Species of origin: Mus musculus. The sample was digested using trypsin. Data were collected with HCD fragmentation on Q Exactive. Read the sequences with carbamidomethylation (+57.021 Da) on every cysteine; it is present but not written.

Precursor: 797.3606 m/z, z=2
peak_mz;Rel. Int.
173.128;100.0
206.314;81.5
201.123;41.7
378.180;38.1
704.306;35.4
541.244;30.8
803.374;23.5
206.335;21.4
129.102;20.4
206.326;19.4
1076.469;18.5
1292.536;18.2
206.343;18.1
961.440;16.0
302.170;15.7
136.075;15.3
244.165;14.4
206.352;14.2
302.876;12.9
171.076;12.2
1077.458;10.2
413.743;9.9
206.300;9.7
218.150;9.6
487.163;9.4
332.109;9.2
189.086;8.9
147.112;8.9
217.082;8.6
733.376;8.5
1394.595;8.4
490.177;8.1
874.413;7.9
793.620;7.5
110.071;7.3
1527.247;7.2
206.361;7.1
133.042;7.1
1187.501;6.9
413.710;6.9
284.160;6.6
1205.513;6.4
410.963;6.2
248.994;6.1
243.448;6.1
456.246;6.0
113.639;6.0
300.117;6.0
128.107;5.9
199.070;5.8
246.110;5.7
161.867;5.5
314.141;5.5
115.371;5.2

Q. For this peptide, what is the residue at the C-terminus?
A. Lysine, K.

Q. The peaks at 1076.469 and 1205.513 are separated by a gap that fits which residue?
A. Gap: 129.044 | Match: glutamate (E) | Residue mass: 129.043

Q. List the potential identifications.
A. SLTSEDSAVYYCAK, 0.99

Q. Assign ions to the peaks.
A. 173.128 (a2); 201.123 (b2); 378.180 (y3); 704.306 (y5); 541.244 (y4); 803.374 (y6); 129.102 (y1-18); 1076.469 (y9); 1292.536 (y11); 961.440 (y8); 302.170 (b3); 136.075 (immonium Y); 171.076 (internal TS-18); 218.150 (y2); 487.163 (internal YYC); 332.109 (internal SED); 189.086 (internal TS); 147.112 (y1); 217.082 (internal SE); 874.413 (y7); 133.042 (immonium C(cam)); 1187.501 (y10-18); 284.160 (b3-18); 1205.513 (y10); 199.070 (internal SE-18)

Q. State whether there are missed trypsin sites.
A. None present.

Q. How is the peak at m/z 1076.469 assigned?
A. The signal at m/z 1076.469 corresponds to y9, namely the last 9 residues (DSAVYYCAK), charge 1+.

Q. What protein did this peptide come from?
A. Anti-CD30 moab Ki-4 scFv (A2IXM7), residues 85 to 98 (not unique: other genes encoding it, 3).

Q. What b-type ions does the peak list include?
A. b2 and b3.